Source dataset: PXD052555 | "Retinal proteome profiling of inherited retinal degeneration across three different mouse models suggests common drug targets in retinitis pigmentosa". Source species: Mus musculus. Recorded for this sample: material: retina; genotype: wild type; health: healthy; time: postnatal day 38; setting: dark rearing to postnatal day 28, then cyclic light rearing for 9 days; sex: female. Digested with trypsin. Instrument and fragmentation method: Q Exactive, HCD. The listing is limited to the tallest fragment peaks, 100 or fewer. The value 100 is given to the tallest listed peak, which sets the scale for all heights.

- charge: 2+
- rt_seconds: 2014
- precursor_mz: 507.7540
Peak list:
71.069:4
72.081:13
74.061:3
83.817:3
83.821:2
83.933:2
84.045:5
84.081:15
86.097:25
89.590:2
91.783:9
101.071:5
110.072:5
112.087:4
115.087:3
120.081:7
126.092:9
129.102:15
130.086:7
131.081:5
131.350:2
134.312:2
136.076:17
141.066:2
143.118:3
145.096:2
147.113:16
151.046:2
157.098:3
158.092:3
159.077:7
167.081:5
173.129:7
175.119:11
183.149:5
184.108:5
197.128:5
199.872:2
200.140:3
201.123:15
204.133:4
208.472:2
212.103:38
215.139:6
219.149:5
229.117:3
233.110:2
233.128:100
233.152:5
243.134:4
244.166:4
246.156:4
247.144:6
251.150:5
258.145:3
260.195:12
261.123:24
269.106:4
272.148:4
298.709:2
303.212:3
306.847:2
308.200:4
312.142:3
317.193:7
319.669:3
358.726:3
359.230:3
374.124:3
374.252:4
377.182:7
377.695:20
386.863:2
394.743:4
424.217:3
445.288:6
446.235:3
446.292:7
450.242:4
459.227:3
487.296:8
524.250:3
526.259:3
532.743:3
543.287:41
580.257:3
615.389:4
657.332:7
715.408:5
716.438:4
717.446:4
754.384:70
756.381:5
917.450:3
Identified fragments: 175.119 y(1) +R, 246.156 y(2) +A, 317.193 y(3) +A, 446.235 y(4) +E, 543.287 y(5) +P, 272.148 y(5) 2+, 657.332 y(6) +N, 754.384 y(7) +P, 377.695 y(7) 2+, 917.450 y(8) +Y, 459.227 y(8) 2+, 261.123 b(2) +PY, 158.092 y(1)-NH3, 526.259 y(5)-NH3, 233.128 a(2), 184.108 internal PN-CO, 212.103 internal PN, 84.045 imm. E-H2O, 112.087 imm. R-NH3, 136.076 imm. Y
Proposed peptide: PYPNPEAAR
Confidence: almost certain, 99%
Mods: none
Calculated mass: 1013.4930 Da
Precursor error: +0.4 ppm
Intensity explained: 49%
Cleavages seen: 8 of 8
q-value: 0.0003
Protein match: Cytochrome c1, heme protein, mitochondrial (Cyc1, Q9D0M3)
Species: Mus musculus
Precursor neutral mass: 1013.493 Da